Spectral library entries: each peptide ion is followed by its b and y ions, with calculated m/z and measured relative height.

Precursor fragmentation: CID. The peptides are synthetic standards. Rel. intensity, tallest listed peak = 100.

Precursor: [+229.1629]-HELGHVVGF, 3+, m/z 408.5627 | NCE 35
-----
166.086 ... 18.99 [y(1)]
223.108 ... 30.00 [y(2)]
248.639 ... 4.00 [b(2)^2]
305.182 ... 4.00 [b(3)^2]
322.176 ... 6.00 [y(3)]
333.692 ... 2.00 [b(4)^2]
364.708 ... 39.99 [y(7)^2]
367.229 ... 9.00 [b(1)]
402.222 ... 38.99 [b(5)^2]
429.229 ... 2.00 [y(8)^2]
451.756 ... 87.99 [b(6)^2]
496.272 ... 3.00 [b(2)]
501.290 ... 100.00 [b(7)^2]
529.801 ... 43.99 [b(8)^2]
615.325 ... 5.00 [y(6)]
666.377 ... 1.00 [b(4)]
728.409 ... 1.00 [y(7)]
-----

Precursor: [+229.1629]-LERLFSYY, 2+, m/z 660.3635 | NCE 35
-----
343.254 ... 6.00 [b(1)]
345.145 ... 9.00 [y(2)]
371.245 ... 3.00 [b(4)^2]
424.719 ... 2.00 [y(6)^2]
432.177 ... 2.00 [y(3)]
444.779 ... 9.00 [b(5)^2]
472.297 ... 15.00 [b(2)]
488.295 ... 23.00 [b(6)^2]
489.240 ... 2.00 [y(7)^2]
569.827 ... 64.01 [b(7)^2]
579.245 ... 100.00 [y(4)]
628.398 ... 18.01 [b(3)]
692.329 ... 1.00 [y(5)]
741.482 ... 2.00 [b(4)]
848.430 ... 14.00 [y(6)]
888.550 ... 5.00 [b(5)]
975.582 ... 8.00 [b(6)]
977.473 ... 11.00 [y(7)]
1138.646 ... 5.00 [b(7)]
-----

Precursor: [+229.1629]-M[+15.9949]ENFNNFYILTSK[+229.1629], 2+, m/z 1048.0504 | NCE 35
-----
376.276 ... 66.65 [y(1)]
463.308 ... 66.65 [y(2)]
564.355 ... 100.00 [y(3)]
677.440 ... 66.65 [y(4)]
790.524 ... 100.00 [y(5)]
953.587 ... 33.33 [y(6)]
995.445 ... 66.65 [b(6)]
1142.514 ... 66.65 [b(7)]
1214.698 ... 66.65 [y(8)]
1305.577 ... 100.00 [b(8)]
-----

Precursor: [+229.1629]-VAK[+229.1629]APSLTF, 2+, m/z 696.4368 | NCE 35
-----
267.134 ... 3.00 [y(2)]
329.239 ... 18.99 [b(1)]
400.276 ... 22.00 [b(2)]
414.789 ... 39.99 [b(4)^2]
463.315 ... 6.00 [b(5)^2]
506.831 ... 87.01 [b(6)^2]
532.321 ... 2.00 [y(8)^2]
563.373 ... 75.00 [b(7)^2]
564.303 ... 45.00 [y(5)]
613.897 ... 100.00 [b(8)^2]
635.340 ... 7.00 [y(6)]
757.534 ... 21.00 [b(3)]
828.571 ... 33.01 [b(4)]
992.598 ... 13.00 [y(7)]
1012.656 ... 3.00 [b(6)]
1063.635 ... 37.99 [y(8)]
1125.740 ... 4.00 [b(7)]
-----

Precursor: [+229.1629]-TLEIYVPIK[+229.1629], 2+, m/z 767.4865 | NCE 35
-----
331.218 ... 6.67 [b(1)]
343.244 ... 11.66 [y(4)^2]
376.276 ... 41.67 [y(1)]
444.302 ... 6.67 [b(2)]
489.360 ... 5.00 [y(2)]
545.839 ... 5.00 [y(7)^2]
573.345 ... 33.33 [b(3)]
586.413 ... 100.00 [y(3)]
602.381 ... 3.33 [y(8)^2]
685.481 ... 31.67 [y(4)]
686.429 ... 38.33 [b(4)]
848.544 ... 26.66 [y(5)]
849.492 ... 60.01 [b(5)]
948.560 ... 63.33 [b(6)]
961.628 ... 15.00 [y(6)]
1045.613 ... 3.33 [b(7)]
1090.671 ... 5.00 [y(7)]
1158.697 ... 10.00 [b(8)]
1203.755 ... 5.00 [y(8)]
-----

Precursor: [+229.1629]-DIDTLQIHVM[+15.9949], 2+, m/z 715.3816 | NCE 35
-----
265.122 ... 4.25 [y(2)]
345.197 ... 2.13 [b(1)]
402.181 ... 12.77 [y(3)]
458.281 ... 4.25 [b(2)]
515.265 ... 4.25 [y(4)]
573.308 ... 23.40 [b(3)]
583.324 ... 100.00 [b(8)^2]
632.859 ... 59.57 [b(9)^2]
643.323 ... 6.38 [y(5)]
674.356 ... 12.77 [b(4)]
787.440 ... 6.38 [b(5)]
857.455 ... 8.51 [y(7)]
915.498 ... 29.79 [b(6)]
1028.583 ... 44.68 [b(7)]
1165.641 ... 6.38 [b(8)]
-----

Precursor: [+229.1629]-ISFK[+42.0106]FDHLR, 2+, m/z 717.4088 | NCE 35
-----
288.203 ... 2.00 [y(2)]
343.254 ... 15.00 [b(1)]
344.182 ... 2.00 [y(5)^2]
425.262 ... 81.98 [y(3)]
430.286 ... 5.00 [b(2)]
505.281 ... 5.00 [b(6)^2]
540.289 ... 3.00 [y(4)]
546.285 ... 3.00 [y(8)^2]
573.811 ... 18.99 [b(7)^2]
577.355 ... 4.00 [b(3)]
630.353 ... 10.00 [b(8)^2]
687.357 ... 22.00 [y(5)]
747.460 ... 8.00 [b(4)]
857.463 ... 4.00 [y(6)]
894.529 ... 5.00 [b(5)]
1004.531 ... 5.00 [y(7)]
1009.556 ... 100.00 [b(6)]
1091.563 ... 32.01 [y(8)]
1146.615 ... 5.00 [b(7)]
1259.699 ... 7.00 [b(8)]
-----

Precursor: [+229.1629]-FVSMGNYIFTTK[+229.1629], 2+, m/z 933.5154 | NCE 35
-----
376.276 ... 100.00 [y(1)]
377.239 ... 39.36 [b(1)]
476.307 ... 22.95 [b(2)]
477.323 ... 18.03 [y(2)]
501.297 ... 8.20 [y(6)^2]
558.319 ... 4.92 [y(7)^2]
563.339 ... 19.68 [b(3)]
578.371 ... 29.52 [y(3)]
586.829 ... 18.03 [y(8)^2]
652.350 ... 9.84 [y(9)^2]
694.380 ... 18.03 [b(4)]
725.440 ... 50.83 [y(4)]
745.400 ... 14.76 [y(11)^2]
751.401 ... 18.03 [b(5)]
838.524 ... 44.26 [y(5)]
865.444 ... 67.24 [b(6)]
1001.587 ... 26.22 [y(6)]
1028.507 ... 47.53 [b(7)]
1115.630 ... 19.68 [y(7)]
1141.591 ... 34.42 [b(8)]
1172.651 ... 34.42 [y(8)]
1288.660 ... 22.95 [b(9)]
1303.692 ... 13.11 [y(9)]
1389.707 ... 9.84 [b(10)]
1390.724 ... 47.53 [y(10)]
1489.792 ... 37.70 [y(11)]
1490.755 ... 36.06 [b(11)]
-----

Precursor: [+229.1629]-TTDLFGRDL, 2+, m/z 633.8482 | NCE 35
-----
331.218 ... 4.92 [b(1)]
432.266 ... 3.28 [b(2)]
460.251 ... 3.28 [y(4)]
510.787 ... 19.68 [b(7)^2]
547.292 ... 100.00 [b(3)]
568.301 ... 72.12 [b(8)^2]
607.320 ... 11.47 [y(5)]
660.377 ... 13.11 [b(4)]
720.404 ... 85.25 [y(6)]
807.445 ... 16.39 [b(5)]
835.431 ... 3.28 [y(7)]
864.466 ... 6.56 [b(6)]
936.479 ... 6.56 [y(8)]
-----

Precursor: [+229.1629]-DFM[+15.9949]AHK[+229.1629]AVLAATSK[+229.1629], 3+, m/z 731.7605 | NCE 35
-----
345.197 ... 1.00 [b(1)]
376.276 ... 2.00 [y(1)]
463.308 ... 2.00 [y(2)]
564.355 ... 3.00 [y(3)]
602.831 ... 2.00 [b(6)^2]
635.393 ... 4.00 [y(4)]
638.350 ... 4.00 [b(7)^2]
673.942 ... 5.00 [y(9)^2]
687.884 ... 7.00 [b(8)^2]
706.430 ... 5.00 [y(5)]
710.338 ... 100.00 [b(4)]
744.426 ... 3.00 [b(9)^2]
779.944 ... 4.00 [b(10)^2]
815.463 ... 2.00 [b(11)^2]
819.514 ... 5.00 [y(6)]
865.987 ... 1.00 [b(12)^2]
918.582 ... 2.00 [y(7)]
925.042 ... 2.00 [y(13)^2]
989.619 ... 2.00 [y(8)]
-----

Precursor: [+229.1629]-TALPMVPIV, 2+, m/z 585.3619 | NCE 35
-----
328.223 ... 64.01 [y(3)]
427.292 ... 2.00 [y(4)]
515.339 ... 7.00 [b(3)]
558.332 ... 6.00 [y(5)]
655.385 ... 4.00 [y(6)]
743.432 ... 3.00 [b(5)]
842.501 ... 100.00 [b(6)]
-----

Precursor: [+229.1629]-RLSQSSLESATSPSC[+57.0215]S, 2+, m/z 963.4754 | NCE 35
-----
353.113 ... 4.00 [y(3)]
386.271 ... 7.00 [b(1)]
450.165 ... 81.01 [y(4)]
499.355 ... 5.00 [b(2)]
537.197 ... 31.01 [y(5)]
565.822 ... 10.00 [b(8)^2]
586.387 ... 9.00 [b(3)]
609.338 ... 13.00 [b(9)^2]
638.245 ... 8.00 [y(6)]
644.857 ... 11.00 [b(10)^2]
695.380 ... 26.00 [b(11)^2]
709.282 ... 8.00 [y(7)]
714.446 ... 23.00 [b(4)]
738.896 ... 34.01 [b(12)^2]
787.423 ... 7.00 [b(13)^2]
796.314 ... 24.00 [y(8)]
801.478 ... 10.00 [b(5)]
830.939 ... 23.00 [b(14)^2]
888.510 ... 22.00 [b(6)]
910.954 ... 42.99 [b(15)^2]
925.357 ... 15.00 [y(9)]
1001.594 ... 24.00 [b(7)]
1038.441 ... 2.00 [y(10)]
1130.637 ... 72.02 [b(8)]
1212.505 ... 4.00 [y(12)]
1217.669 ... 22.00 [b(9)]
1288.706 ... 45.00 [b(10)]
1340.563 ... 1.00 [y(13)]
1389.754 ... 43.99 [b(11)]
1476.786 ... 100.00 [b(12)]
1540.680 ... 1.00 [y(15)]
1660.870 ... 6.00 [b(14)]
-----

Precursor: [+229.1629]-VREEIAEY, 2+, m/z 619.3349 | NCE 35
-----
182.081 ... 2.00 [y(1)]
311.124 ... 1.00 [y(2)]
329.239 ... 2.00 [b(1)]
372.216 ... 29.00 [b(4)^2]
382.161 ... 1.00 [y(3)]
428.758 ... 14.00 [b(5)^2]
455.219 ... 5.00 [y(7)^2]
464.277 ... 20.00 [b(6)^2]
485.340 ... 3.00 [b(2)]
528.798 ... 100.00 [b(7)^2]
614.382 ... 2.00 [b(3)]
743.425 ... 6.00 [b(4)]
856.509 ... 8.00 [b(5)]
909.431 ... 4.00 [y(7)]
927.546 ... 15.00 [b(6)]
1056.589 ... 9.00 [b(7)]
-----